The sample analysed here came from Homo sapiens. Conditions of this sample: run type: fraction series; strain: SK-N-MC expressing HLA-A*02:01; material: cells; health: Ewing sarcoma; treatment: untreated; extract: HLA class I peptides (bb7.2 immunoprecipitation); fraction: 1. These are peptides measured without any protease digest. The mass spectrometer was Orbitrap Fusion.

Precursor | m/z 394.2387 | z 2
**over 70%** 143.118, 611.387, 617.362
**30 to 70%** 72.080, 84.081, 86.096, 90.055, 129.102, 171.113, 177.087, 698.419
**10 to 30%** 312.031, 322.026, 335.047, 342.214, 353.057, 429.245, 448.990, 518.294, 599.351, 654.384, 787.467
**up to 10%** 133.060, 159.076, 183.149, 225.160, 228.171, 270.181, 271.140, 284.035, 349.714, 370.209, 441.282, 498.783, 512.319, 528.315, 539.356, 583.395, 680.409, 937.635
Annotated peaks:
- y1, 90.055
- y2, 177.087
- y6, 518.294
- y7, 617.362
- b2, 171.113
- b3, 270.181
- b6, 512.319
- b7, 611.387
- b8, 698.419
- b8^2, 349.714
- y2-H2O, 159.076
- y7-H2O, 599.351
- b8-H2O, 680.409
- a2, 143.118
- a7, 583.395
- precursor, 787.467
- internal-VK, 228.171
- internal-VKGG, 342.214
- Imm-V, 72.080
- Imm-K-NH3, 84.081
- Imm-L/I, 86.096
Candidate sequences:
1. GLVKGGVSA [0.99]
Formula: C34H62N10O11
Theoretical neutral mass: 786.4600 Da
Precursor mass error: +3.7 ppm
Intensity explained: 78%
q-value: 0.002
Organism: Homo sapiens
Measured neutral mass: 786.463 Da
Residues whose order the peaks leave open: G1-L2, K4-G6